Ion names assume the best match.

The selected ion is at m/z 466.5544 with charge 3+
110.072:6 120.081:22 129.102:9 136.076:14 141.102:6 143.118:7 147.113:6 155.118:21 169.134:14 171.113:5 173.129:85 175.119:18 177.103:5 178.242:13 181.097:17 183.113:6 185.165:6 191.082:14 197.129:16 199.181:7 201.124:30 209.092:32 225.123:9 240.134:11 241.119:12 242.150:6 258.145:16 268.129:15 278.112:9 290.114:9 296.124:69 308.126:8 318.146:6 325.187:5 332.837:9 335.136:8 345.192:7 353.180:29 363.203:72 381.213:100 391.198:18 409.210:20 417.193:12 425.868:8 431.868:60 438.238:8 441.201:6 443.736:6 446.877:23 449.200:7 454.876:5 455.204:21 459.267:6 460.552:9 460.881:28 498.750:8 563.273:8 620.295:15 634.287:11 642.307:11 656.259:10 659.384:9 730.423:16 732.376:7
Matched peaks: no assignments
Top hit: no peptide assigned

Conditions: Species of origin: Moorella thermoacetica ATCC 39073. Sample conditions: strain: ATCC 39073. Digestion protease: trypsin. The spectra come from Orbitrap Fusion Lumos, and fragmentation was by HCD.